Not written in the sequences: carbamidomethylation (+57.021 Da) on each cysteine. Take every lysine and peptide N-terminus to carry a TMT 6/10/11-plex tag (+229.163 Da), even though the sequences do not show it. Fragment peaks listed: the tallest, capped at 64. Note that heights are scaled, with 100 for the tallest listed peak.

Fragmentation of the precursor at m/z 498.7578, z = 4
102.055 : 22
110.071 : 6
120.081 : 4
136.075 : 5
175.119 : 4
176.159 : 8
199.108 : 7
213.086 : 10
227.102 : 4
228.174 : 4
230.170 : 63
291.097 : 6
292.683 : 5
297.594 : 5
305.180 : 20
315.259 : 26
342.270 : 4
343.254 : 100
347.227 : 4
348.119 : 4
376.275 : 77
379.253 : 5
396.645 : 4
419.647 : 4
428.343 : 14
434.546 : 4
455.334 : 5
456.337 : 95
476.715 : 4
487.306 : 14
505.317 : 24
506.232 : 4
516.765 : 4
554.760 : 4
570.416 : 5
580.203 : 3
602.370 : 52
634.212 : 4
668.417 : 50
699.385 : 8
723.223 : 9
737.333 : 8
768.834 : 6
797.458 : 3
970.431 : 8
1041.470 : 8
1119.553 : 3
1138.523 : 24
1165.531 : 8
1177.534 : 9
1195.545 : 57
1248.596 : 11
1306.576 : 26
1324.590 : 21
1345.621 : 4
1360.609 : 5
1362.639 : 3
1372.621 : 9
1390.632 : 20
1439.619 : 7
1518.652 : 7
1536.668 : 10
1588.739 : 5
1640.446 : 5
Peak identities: [(102.055, "immonium E"), (199.108, "int. PE-CO"), (213.086, "int. PD"), (227.102, "int. PE"), (230.170, "intact tag"), (292.683, "y3-H2O^2"), (315.259, "a1"), (343.254, "b1"), (376.275, "y1"), (428.343, "a2"), (456.337, "b2"), (476.715, "y6-H2O^2"), (487.306, "y2-H2O"), (505.317, "y2"), (602.370, "y3"), (668.417, "b4"), (699.385, "y4-NH3"), (768.834, "y12^2"), (797.458, "b5"), (970.431, "y6"), (1041.470, "y7"), (1138.523, "y8"), (1177.534, "y9-H2O"), (1195.545, "y9"), (1306.576, "y10-H2O"), (1324.590, "y10"), (1362.639, "a11"), (1372.621, "b11-H2O"), (1390.632, "b11"), (1439.619, "y11"), (1518.652, "y12-H2O"), (1536.668, "y12")]
Call: IIPDEGPASENPEK plus a potassium ion in place of a proton (+37.956 Da), site not determined
How sure: 0.90
Measured neutral mass: 1991.002 Da

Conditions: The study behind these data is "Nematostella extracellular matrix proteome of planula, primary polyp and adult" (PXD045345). Sample source (organism): Nematostella vectensis. Digestion: trypsin. Data acquired on Q Exactive.